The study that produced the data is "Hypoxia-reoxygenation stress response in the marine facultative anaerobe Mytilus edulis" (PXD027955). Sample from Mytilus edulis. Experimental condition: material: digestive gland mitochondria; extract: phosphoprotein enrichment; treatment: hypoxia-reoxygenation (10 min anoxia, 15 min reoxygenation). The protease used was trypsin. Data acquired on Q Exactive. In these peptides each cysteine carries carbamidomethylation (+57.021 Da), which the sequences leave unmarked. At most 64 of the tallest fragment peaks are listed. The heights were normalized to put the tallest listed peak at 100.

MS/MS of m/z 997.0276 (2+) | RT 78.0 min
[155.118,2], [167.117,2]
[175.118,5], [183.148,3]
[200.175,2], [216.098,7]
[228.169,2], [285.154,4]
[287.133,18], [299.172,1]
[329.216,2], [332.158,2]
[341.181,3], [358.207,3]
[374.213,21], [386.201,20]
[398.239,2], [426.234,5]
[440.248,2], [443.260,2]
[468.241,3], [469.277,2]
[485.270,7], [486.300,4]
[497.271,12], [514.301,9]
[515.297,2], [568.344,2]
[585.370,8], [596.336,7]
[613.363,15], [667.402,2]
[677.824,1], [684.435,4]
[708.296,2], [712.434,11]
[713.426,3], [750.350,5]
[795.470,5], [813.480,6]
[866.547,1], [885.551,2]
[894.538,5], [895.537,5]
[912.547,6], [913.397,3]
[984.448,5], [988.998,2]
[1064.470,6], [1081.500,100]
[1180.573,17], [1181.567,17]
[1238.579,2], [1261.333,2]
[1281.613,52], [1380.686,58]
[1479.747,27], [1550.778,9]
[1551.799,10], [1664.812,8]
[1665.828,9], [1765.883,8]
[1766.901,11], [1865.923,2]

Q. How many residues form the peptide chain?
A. 18 residues.

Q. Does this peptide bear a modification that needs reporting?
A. Modifications to report: none.

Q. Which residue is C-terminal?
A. Arginine (R)

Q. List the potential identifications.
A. KVTNAVVTVPAYFNDAQR
How sure: secure

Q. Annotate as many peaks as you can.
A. y9 at 1081.500, y12 at 1380.686, y11 at 1281.613, y13 at 1479.747, y3 at 374.213, int(VTNA) at 386.201, int(TNA) at 287.133, y10 iso1 at 1181.567, y10 at 1180.573, b6 at 613.363, b5-NH3 at 497.271, b7 at 712.434, y16 iso1 at 1766.901, y14 at 1550.778, y15 iso1 at 1665.828, b5 at 514.301, a6 at 585.370, y15 at 1664.812, y16 at 1765.883, int(TN) at 216.098, b6-NH3 at 596.336, y9-NH3 at 1064.470, b9 at 912.547, b8 at 813.480, y1 at 175.118, b8-H2O at 795.470, b9-H2O iso1 at 895.537, b9-H2O at 894.538, y8 at 984.448, b4-NH3 at 426.234, y6 at 750.350, a5 at 486.300, int(NAV) at 285.154, a7 at 684.435, b2 at 228.169, int(PAY) at 332.158, b3 at 329.216, a2 at 200.175, b4 at 443.260, int(PAYFND) at 708.296

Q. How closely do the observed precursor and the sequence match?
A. m/z (calc) = 997.0287; error = -1.1 ppm.